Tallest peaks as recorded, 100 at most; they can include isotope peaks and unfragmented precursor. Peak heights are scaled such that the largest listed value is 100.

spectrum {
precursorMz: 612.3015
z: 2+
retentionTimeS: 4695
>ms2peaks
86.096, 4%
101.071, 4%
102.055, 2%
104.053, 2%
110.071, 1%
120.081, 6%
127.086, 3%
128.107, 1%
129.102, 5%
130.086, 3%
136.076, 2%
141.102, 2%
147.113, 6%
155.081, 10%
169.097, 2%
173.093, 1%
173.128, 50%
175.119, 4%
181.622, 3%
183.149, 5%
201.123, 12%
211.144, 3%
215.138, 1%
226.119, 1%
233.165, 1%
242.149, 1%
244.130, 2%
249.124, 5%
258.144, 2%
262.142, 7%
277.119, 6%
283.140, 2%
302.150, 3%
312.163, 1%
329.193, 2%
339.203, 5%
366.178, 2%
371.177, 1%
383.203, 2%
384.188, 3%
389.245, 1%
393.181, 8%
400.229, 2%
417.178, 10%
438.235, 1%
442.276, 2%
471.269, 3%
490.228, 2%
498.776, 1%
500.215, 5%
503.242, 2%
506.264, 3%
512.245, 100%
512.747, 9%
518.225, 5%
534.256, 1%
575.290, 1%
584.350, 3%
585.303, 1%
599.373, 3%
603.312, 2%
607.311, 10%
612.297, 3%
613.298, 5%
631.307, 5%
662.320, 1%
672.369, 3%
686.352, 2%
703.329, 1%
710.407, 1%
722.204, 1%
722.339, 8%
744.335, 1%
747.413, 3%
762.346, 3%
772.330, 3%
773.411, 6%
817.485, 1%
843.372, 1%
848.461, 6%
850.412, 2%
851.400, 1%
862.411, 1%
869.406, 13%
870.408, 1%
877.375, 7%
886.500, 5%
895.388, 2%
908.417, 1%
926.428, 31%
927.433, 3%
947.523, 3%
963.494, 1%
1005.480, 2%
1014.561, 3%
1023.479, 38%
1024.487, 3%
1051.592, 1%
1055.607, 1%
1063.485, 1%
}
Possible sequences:
1. TVPGFDTIMDK (confident)
Modifications: none
Monoisotopic mass: 1222.5904 Da
Precursor mass error: -1.6 ppm
Bond coverage: 9 of 10
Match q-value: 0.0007
Residues the ladder does not order: T1-V2
Peak labels: [(86.096, "immonium L/I"), (104.053, "immonium M"), (120.081, "immonium F"), (127.086, "internal PG-CO"), (129.102, "y1-H2O"), (130.086, "y1-NH3"), (147.113, "y1"), (155.081, "internal PG"), (173.128, "a2"), (201.123, "b2"), (215.138, "internal TI"), (244.130, "y2-H2O"), (262.142, "y2"), (302.150, "internal PGF"), (393.181, "y3"), (417.178, "internal PGFD"), (503.242, "y9-H2O^2"), (506.264, "y4"), (512.245, "y9^2"), (512.747, "y9^2 M+1"), (518.225, "internal PGFDT"), (607.311, "y5"), (631.307, "internal PGFDTI"), (722.339, "y6"), (851.400, "y7-H2O"), (869.406, "y7"), (870.408, "y7 M+1"), (908.417, "y8-H2O"), (926.428, "y8"), (927.433, "y8 M+1"), (1023.479, "y9"), (1024.487, "y9 M+1")]

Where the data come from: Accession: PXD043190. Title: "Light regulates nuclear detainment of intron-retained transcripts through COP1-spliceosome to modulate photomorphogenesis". Sample: Arabidopsis thaliana. Sample details: genotype: DCS3 overexpression (HA tag); treatment: immunoprecipitation bait DCS3 (HA tag). The sample was digested using trypsin. The mass spectrometer used was Orbitrap Fusion, with HCD as the fragmentation method.